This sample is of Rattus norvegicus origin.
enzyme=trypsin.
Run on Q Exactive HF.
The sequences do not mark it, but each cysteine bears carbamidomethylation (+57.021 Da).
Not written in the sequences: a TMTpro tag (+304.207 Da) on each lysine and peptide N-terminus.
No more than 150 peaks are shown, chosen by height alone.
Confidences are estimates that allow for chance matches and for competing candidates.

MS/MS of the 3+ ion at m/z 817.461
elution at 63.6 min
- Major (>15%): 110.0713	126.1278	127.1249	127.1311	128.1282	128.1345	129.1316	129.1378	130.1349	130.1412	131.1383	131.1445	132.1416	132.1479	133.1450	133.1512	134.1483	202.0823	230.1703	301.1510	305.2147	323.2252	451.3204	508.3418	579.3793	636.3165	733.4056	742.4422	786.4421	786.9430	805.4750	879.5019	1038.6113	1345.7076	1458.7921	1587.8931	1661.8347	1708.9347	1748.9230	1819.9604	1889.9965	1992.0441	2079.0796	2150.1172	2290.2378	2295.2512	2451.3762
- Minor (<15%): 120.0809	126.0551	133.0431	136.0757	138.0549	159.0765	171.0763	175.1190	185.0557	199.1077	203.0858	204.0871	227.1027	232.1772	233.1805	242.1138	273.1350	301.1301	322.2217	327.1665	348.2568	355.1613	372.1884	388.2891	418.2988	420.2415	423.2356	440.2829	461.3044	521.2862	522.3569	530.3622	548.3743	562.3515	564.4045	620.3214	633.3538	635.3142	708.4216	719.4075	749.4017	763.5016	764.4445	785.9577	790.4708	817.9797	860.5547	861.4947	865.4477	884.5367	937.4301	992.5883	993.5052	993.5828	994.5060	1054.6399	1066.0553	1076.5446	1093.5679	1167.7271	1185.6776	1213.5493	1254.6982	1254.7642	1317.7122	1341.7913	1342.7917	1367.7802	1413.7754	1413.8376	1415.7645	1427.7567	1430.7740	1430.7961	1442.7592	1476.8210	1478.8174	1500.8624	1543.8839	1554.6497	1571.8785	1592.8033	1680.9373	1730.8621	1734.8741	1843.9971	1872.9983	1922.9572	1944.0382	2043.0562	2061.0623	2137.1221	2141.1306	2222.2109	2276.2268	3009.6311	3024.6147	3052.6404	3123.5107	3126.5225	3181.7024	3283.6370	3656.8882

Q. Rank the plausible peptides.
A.
1. DKADFCIIHYAGK, 99%

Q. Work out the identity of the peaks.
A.
451.32,y1
508.34,y2
579.38,y3
742.44,y4
879.50,y5
992.59,y6
633.35,y8²⁺
420.24,b1
1038.61,b4
1185.68,b5
1345.71,b6
1458.79,b7
1571.88,b8
786.44,b8²⁺
1708.93,b9
562.35,y3-NH3
1317.71,a6
1430.80,a7
1543.88,a8
1680.94,a9
110.07,imm H
120.08,imm F
133.04,imm C(cam)
136.08,imm Y
305.21,tag ion
126.13,reporter
127.12,reporter
127.13,reporter
128.13,reporter
128.13,reporter
129.13,reporter
129.14,reporter
130.13,reporter
130.14,reporter
131.14,reporter
131.14,reporter
132.14,reporter
132.15,reporter
133.15,reporter
133.15,reporter
134.15,reporter
786.94,b8²⁺ 13C

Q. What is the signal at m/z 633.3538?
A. The peak at m/z 633.3538 is y8²⁺: the last 8 residues (CIIHYAGK), charge 2+.

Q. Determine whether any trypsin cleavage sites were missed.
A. 1, namely after K2.

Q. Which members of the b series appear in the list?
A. b1, b4, b5, b6, b7, b8 and b9.